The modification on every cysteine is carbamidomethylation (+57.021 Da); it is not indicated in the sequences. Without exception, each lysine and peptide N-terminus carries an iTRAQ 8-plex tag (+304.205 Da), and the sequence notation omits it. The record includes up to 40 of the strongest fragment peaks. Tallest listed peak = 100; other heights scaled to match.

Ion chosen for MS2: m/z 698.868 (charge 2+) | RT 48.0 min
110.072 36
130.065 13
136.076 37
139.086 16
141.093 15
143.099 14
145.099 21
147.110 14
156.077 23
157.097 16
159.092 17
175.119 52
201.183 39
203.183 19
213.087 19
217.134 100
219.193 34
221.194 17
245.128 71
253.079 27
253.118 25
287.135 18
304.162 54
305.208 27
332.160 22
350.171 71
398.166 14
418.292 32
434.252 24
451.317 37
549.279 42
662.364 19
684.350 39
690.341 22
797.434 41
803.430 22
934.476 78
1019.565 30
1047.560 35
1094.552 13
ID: EDLGTGGLPFS
Confidence: near certain
Formula: C55[13C]7H97N14[15N]O21; Intensity explained: 27%; Cleavages seen: 6 of 10; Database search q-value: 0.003; Species: Penaeus vannamei; Cleavage: one end was not made by the enzyme
Labelled peaks:
253.118 → y2
332.160 → y3-H2O
350.171 → y3
434.252 → b1
549.279 → b2
662.364 → b3
934.476 → b7
1019.565 → a8
1047.560 → b8

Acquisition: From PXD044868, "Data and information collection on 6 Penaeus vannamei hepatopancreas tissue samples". Species sampled: Penaeus vannamei. Experimental condition: material: hepatopancreas; treatment: white spot syndrome virus infection; time: 12 h post infection. The proteins were cleaved with trypsin. Acquisition was done on Q Exactive HF.